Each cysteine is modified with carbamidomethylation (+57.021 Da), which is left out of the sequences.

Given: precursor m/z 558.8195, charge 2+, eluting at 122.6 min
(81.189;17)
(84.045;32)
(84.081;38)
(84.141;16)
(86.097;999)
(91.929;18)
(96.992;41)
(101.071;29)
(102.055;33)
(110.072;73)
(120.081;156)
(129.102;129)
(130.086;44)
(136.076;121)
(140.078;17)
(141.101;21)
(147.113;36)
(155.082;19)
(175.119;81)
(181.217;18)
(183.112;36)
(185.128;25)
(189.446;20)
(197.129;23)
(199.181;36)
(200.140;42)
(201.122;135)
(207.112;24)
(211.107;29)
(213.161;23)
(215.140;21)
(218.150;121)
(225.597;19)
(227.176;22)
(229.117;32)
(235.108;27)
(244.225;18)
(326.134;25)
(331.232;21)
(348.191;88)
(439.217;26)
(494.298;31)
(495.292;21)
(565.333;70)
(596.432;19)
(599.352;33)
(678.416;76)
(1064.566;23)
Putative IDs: {"(-17.03)-QVDLLAYIAK": "very high"}
Modified residues: cyclisation to pyroglutamate on the N-terminus
Molecular formula: C53H85N11O15
Theoretical neutral mass: 1115.6227 Da
Mass error: +1.6 ppm
Share of listed intensity explained: 76%
Cleavages seen: 8 of 9
Protein's organism: Homo sapiens
Residues the ladder does not order: Q1-V2
Explained peaks: 84.045 -> a1; 84.081 -> imm K-NH3; 86.097 -> imm L/I; 101.071 -> imm Q; 129.102 -> y1-H2O; 130.086 -> y1-NH3; 136.076 -> imm Y; 147.113 -> y1; 183.112 -> a2; 185.128 -> int(LA); 199.181 -> int(LL-CO); 200.140 -> y2-H2O; 201.122 -> y2-NH3; 207.112 -> int(AY-CO); 211.107 -> b2; 218.150 -> y2; 227.176 -> int(LL); 229.117 -> int(DL); 235.108 -> int(AY); 326.134 -> b3; 331.232 -> y3; 348.191 -> int(LAY); 439.217 -> b4; 494.298 -> y4; 565.333 -> y5; 678.416 -> y6

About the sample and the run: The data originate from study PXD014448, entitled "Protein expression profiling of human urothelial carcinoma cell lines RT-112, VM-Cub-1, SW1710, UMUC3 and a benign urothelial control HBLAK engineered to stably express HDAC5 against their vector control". Source species: Homo sapiens. Sample conditions: strain: RT-112; material: cultured cells; genotype: HDAC5 overexpression (lentiviral); health: urothelial carcinoma; medium: DMEM GlutaMAX with 10% fetal calf serum. Digestion protease: trypsin. MS2 spectra: HCD, acquired on Q Exactive.